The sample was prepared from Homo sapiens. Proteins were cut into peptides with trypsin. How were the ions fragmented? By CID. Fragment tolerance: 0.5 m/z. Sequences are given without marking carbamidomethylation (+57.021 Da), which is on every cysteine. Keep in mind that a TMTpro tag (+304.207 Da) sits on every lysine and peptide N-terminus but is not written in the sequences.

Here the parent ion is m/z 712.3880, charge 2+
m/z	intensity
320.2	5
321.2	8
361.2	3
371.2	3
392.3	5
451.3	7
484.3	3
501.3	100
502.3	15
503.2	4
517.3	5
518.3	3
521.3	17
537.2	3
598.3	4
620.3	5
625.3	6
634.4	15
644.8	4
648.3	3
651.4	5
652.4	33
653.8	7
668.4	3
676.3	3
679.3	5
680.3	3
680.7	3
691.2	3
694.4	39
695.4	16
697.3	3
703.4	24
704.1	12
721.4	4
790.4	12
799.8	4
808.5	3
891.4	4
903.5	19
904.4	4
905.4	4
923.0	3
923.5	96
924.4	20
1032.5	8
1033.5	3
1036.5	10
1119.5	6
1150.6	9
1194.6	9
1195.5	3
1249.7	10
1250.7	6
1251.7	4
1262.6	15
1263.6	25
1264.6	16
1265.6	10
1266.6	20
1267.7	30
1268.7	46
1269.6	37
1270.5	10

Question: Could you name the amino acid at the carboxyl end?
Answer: Arginine [R].

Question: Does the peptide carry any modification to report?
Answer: No.

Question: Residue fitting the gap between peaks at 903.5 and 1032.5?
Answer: A gap of 129.0 fits glutamate (E), residue mass 129.0.

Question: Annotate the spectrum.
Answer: 501.3 y4, 790.4 y7 +SSD, 903.5 y8 +L, 1032.5 y9 +E, 392.3 b1 +S, 521.3 b2 +E, 634.4 b3 +L, 721.4 b4 +S, 808.5 b5 +S, 923.5 b6 +D, 1036.5 b7 +I, 1150.6 b8 +N, 1249.7 b9 +V, 371.2 y3-17, 484.3 y4-17, 598.3 y5-18, 905.4 b6-18, 703.4 y6 or b4-18, 502.3 y4 M+1, 904.4 y8 M+1, 924.4 b6 M+1, 1033.5 y9 M+1, 1250.7 b9 M+1

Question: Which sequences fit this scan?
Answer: SELSSDINVR
Posterior probability: 0.99

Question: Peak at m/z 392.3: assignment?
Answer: m/z 392.3: b1, the first residue (S), charge 1+.

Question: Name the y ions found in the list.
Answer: y4, y7, y8 and y9.

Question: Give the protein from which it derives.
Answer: Transmembrane protein 131-like (TMEM131L, A2VDJ0), residues 1247 to 1256.